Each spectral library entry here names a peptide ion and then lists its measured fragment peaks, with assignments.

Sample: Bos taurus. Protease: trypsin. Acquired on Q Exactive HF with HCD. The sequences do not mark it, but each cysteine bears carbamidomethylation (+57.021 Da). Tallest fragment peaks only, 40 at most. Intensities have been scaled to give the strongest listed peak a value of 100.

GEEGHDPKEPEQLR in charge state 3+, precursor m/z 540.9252
110.071 7 imm. H
129.102 14
141.066 5
159.076 12 a2
170.092 14
175.119 14 y1
181.061 4
187.071 10 b2
199.180 11
218.096 8
226.155 15
246.091 6
253.094 8
262.086 9
272.172 100
310.115 9 internal GHD
321.682 11 y5(2+)
355.200 9
393.124 8
416.260 5 y3
421.147 8
439.157 9 internal EGHD
498.775 16 y8(2+)
510.188 4 b5
545.303 5 y4
547.227 5
618.264 13
625.218 32 b6
642.354 53 y5
689.301 23
713.416 7
771.398 22 y6
772.347 10
820.339 8
836.332 9
852.486 9
853.487 17
899.495 6 y7
996.541 11 y8
997.557 5
Match probability: 99%

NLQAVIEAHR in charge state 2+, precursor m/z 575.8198
110.071 40 imm. H
129.102 21
136.076 21
147.113 21
155.082 16
173.092 40 internal EA-CO
173.129 30
175.119 100 y1
183.112 16
187.145 17
200.139 87 a2
201.087 48 internal EA
212.103 25
228.134 23 b2
233.128 16
251.151 13
259.117 15
262.151 16
275.126 13
288.203 39
356.194 20 b3
383.215 21 y3
427.230 13 b4
441.195 22
453.248 18 y8-H2O(2+)
460.253 16
512.256 29 y4
517.224 39
548.321 27
566.806 34
619.362 23
625.340 51 y5
724.416 70 y6
734.384 14
789.465 25
795.446 89 y7
862.440 14
906.485 21 y8-NH3
923.503 62 y8
949.492 32
Match probability: 99%

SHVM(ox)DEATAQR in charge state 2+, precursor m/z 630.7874
110.071 7 imm. H
129.102 6
130.085 4
147.113 6
155.081 4
166.061 5
175.119 16 y1
195.089 5
197.104 15 a2
208.073 15
217.084 5 internal DE-CO
225.098 100 b2
227.490 5
237.136 7 internal HV
245.077 5 internal DE
289.139 4
296.173 7 a3
324.167 32 b3
374.209 4 y3
406.322 4
546.299 9 y5
555.266 8
587.268 14 y10(2+)
589.766 6
598.271 25
598.781 31
612.261 8
613.272 4
621.802 7
622.278 6 precursor-NH3(2+)
675.342 16 y6
702.340 8
790.373 20 y7
813.403 6
846.391 5
873.404 40 y8-CH4SO
937.408 23 y8
972.473 54 y9-CH4SO
1036.478 23 y9
1173.555 7
Match probability: 99%

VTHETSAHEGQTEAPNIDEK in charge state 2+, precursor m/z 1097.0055
110.071 14 imm. H
258.147 13 y2-H2O
267.109 12 internal HE
276.154 27 y2
338.180 17 b3
391.182 33 y3
440.216 28 internal PNID
467.223 27 b4
504.265 13 y4
568.271 14 b5
569.262 14
708.325 18 b7-H2O
715.359 100 y6
726.341 16 b7
739.828 14 b14(2+)
786.398 38 y7
835.407 12 a8
863.402 18 b8
988.442 11 y18-NH3(2+)
992.438 31 b9
996.948 26 y18(2+)
997.431 26
1016.494 13 y9
1049.451 11 b10
1079.495 14
1088.005 25 precursor-H2O(2+)
1177.509 21 b11
1201.557 22 y11
1278.552 11 b12
1330.613 20 y12
1389.597 12 b13-H2O
1407.620 35 b13
1450.662 11 y13-NH3
1460.635 11 b14-H2O
1467.680 27 y13
1468.664 19
1478.648 60 b14
1625.750 12 y15
1726.792 18 y16
1917.858 11 b18
Match probability: 99%

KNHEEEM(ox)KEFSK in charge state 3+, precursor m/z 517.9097
110.072 78 imm. H
129.103 100 y1-H2O
130.086 26 y1-NH3
147.112 39 y1
149.044 15
199.110 18
216.137 19 y2-H2O
221.088 50
226.120 17 b2-NH3
227.479 25
234.148 43 y2
239.094 20
252.111 27 internal NH
267.111 31 internal HE
301.142 64
380.205 17 b3
381.211 27 y3
393.199 19 y6(2+)
481.235 21
485.236 40
490.903 45
491.237 54 b4-H2O
496.578 39 precursor-CH4SO(3+)
496.909 69 precursor-CH4SO(3+) 13C
497.972 14
510.257 26 y4
512.237 29 precursor-NH3(3+)
554.762 17
623.292 29 y10-CH4SO(2+)
638.347 15 y5
655.292 24 y10(2+)
663.303 17
680.313 29 y11-CH4SO(2+)
703.318 14 b11(2+)
703.801 30 y11-NH3(2+)
704.311 16
712.316 29 y11(2+)
732.302 15
767.350 30
1109.564 15
Match probability: 99%